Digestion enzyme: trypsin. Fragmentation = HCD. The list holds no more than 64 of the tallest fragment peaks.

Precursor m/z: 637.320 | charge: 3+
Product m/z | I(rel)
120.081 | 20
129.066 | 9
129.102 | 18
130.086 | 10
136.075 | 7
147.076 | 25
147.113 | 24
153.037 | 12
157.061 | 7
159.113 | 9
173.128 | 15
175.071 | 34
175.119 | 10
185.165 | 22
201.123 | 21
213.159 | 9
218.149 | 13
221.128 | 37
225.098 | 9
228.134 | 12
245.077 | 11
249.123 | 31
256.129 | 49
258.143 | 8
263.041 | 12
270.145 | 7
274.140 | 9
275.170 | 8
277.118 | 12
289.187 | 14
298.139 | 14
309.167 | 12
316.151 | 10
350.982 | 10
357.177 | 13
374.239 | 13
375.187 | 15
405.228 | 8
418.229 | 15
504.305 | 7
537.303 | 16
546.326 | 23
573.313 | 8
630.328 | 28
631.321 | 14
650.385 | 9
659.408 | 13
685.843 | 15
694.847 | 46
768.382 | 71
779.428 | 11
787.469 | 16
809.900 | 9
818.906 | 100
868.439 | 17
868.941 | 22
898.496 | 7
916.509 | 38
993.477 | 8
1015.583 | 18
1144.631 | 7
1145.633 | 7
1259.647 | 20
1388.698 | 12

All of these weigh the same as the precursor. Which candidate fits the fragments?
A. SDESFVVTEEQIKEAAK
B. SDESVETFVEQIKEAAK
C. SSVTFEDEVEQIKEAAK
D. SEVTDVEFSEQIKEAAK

C, sequence SSVTFEDEVEQIKEAAK.

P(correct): 0.99
Peak annotations: F immonium 120.081, y(1)-18 129.102, y(1)-17 130.086, a(2) 147.076, y(1) 147.113, b(2)-18 157.061, b(2) 175.071, y(2)-17 201.123, y(2) 218.149, internal TF-28 221.128, internal ED 245.077, internal TF 249.123, b(3)-18 256.129, internal KE 258.143, b(3) 274.140, internal FE 277.118, y(3) 289.187, b(4)-18 357.177, b(4) 375.187, y(4) 418.229, y(5) 546.326, y(11)^2+ 630.328, y(6) 659.408, y(12)-18^2+ 685.843, y(12)^2+ 694.847, y(13)^2+ 768.382, y(7) 787.469, y(14)-18^2+ 809.900, y(14)^2+ 818.906, y(15)^2+ 868.439, y(15)^2+ isotope 868.941, y(8)-18 898.496, y(8) 916.509, y(9) 1015.583, y(11) 1259.647, y(12) 1388.698